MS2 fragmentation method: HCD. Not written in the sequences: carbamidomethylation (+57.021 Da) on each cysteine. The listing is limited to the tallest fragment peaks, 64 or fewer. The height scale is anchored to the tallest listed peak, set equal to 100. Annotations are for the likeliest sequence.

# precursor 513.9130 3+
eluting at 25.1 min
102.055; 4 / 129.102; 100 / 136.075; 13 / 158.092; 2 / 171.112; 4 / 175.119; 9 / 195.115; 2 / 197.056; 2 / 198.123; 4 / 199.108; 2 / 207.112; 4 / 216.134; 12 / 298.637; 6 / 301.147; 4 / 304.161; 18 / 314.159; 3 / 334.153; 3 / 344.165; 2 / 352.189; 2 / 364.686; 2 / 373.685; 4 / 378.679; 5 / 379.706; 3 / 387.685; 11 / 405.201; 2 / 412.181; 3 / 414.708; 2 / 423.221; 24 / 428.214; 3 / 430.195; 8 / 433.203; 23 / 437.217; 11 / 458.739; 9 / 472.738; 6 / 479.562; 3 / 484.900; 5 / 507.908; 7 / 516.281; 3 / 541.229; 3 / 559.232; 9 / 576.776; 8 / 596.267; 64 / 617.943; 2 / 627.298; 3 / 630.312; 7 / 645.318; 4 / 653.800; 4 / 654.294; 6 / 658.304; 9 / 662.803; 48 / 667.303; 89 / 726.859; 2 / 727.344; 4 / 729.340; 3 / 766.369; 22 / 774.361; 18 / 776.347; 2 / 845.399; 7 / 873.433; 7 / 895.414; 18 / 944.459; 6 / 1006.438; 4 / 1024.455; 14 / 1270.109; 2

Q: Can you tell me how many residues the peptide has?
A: Its length is 13 residues.

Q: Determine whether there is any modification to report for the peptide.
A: No modification to report.

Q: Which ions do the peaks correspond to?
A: y1 +R (175.119) | y2 +E (304.161) | y3 +E (433.203) | y4 +Y (596.267) | y4++ (298.637) | y5 +A (667.303) | y5++ (334.153) | y6 +V (766.369) | y7 +E (895.414) | y8 +E (1024.455) | y9++ +K (576.776) | y11++ +GD (662.803) | y12+++ +K (484.900) | b2 +SK (216.134) | b5 +GDK (516.281) | b6 +E (645.318) | b7 +E (774.361) | b7++ (387.685) | b8 +V (873.433) | b8++ (437.217) | b9 +A (944.459) | b9++ (472.738) | y1-NH3 (158.092) | y8-H2O (1006.438) | y11-H2O++ (653.800) | y11-NH3++ (654.294) | b2-H2O (198.123) | b2-NH3 (199.108) | b6-H2O++ (314.159) | b7-H2O++ (378.679) | b8-H2O++ (428.214) | precursor-H2O+++ (507.908) | internal VA (171.112) | internal KGD (301.147) | internal GDKE (430.195) | imm. E (102.055) | imm. Y (136.075)

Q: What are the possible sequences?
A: SKGDKEEVAYEER, confident, 99%